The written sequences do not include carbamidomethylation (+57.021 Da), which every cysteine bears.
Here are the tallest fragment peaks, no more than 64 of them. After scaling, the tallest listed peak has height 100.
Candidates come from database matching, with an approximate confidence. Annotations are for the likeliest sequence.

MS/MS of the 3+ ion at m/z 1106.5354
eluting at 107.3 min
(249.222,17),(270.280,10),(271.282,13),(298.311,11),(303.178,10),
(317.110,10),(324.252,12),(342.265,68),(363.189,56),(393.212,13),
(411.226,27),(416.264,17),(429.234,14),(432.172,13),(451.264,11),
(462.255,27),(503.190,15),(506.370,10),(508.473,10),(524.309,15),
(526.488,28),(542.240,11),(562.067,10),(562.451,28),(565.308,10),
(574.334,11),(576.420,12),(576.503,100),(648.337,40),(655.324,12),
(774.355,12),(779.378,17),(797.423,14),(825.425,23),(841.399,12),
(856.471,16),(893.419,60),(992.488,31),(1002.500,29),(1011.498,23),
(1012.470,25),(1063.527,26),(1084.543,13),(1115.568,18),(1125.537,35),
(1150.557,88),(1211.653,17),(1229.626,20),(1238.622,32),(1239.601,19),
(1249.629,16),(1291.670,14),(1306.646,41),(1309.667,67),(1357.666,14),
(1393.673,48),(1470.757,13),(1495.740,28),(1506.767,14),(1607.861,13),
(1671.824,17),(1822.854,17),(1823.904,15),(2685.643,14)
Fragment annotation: y_3 +SEK at 363.189; y_4 +V at 462.255; y_5 +W at 648.337; y_6 +M at 779.378; y_7 +N at 893.419; y_8 +V at 992.488; y_9 +A at 1063.527; y_10 +S at 1150.557; y_11 +V at 1249.629; y_12 +G at 1306.646; y_13 +S at 1393.673; y_14 +L at 1506.767; y_18 at 1822.854; b_4 at 451.264; b_6 +GG at 565.308; b_8 +PY at 825.425; b_10 +GE at 1011.498; b_11 +N at 1125.537; b_12 +L at 1238.622; b_13 +A at 1309.667; b_13++ at 655.324; b_14 +W at 1495.740; b_22++ at 1084.543; int GSGD at 317.110; int NMW at 432.172
Top candidate: LIHSGGPYGENLAWGSGDLSGVSAVNMWVSEK
Reliability: confident, 99%
Intensity explained: 50%
Bonds covered: 20 of 31
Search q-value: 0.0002
Neutral mass: 3316.584 Da
Order not fixed by the main ion series: L1-S4, P7-Y8, G9-E10, G15-D18, S30-K32

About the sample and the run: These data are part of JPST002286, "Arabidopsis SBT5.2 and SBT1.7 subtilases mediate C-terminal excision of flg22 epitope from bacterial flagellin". The sample: organism: Arabidopsis thaliana; strain: Columbia; material: submerged culture medium; genotype: wild type; medium: B5 liquid medium with 1% sucrose; extract: Lys-C/trypsin digest. Proteolysis: trypsin. Spectra were acquired by HCD fragmentation; the instrument was Q Exactive.